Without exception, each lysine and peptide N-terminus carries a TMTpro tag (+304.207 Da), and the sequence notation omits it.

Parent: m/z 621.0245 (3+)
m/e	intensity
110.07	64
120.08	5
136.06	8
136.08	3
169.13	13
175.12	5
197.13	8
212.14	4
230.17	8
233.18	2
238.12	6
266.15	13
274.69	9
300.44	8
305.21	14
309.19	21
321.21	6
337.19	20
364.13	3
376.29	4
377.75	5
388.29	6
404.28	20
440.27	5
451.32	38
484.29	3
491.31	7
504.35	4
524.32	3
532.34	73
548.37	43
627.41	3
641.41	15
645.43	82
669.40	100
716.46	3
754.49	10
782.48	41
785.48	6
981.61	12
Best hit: VQHLPVS[Phospho]APPK - high
Chemical formula: C70[13C]14H140N17[15N]4O23P; Theoretical neutral mass: 1860.0520 Da; Matched intensity: 84%; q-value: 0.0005; Precursor neutral mass: 1860.052 Da
Matched peaks: 110.07 immonium H | 169.13 int. PV-CO | 197.13 int. PV | 266.15 int. APP | 274.69 y2++ | 305.21 cleaved tag | 364.13 int. PVS[Phospho] | 376.29 a1 | 404.28 b1 | 440.27 b5++ | 451.32 y1 | 491.31 y7-H3PO4++ | 504.35 a2 | 524.32 b7-H3PO4++ | 532.34 b2 | 548.37 y2 | 627.41 y3-H2O | 641.41 a3 | 645.43 y3 | 669.40 b3 | 716.46 y4 | 754.49 a4 | 782.48 b4 | 785.48 y5-H3PO4 | 981.61 y7-H3PO4

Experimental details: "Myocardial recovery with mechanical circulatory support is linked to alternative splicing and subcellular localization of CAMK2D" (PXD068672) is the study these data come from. Biological source: Homo sapiens. Sample conditions: material: left ventricular myocardium. The sample was digested using trypsin. Mass spectrometer: Q Exactive HF-X. The software merged each recognised isotope cluster into one peak at charge 1.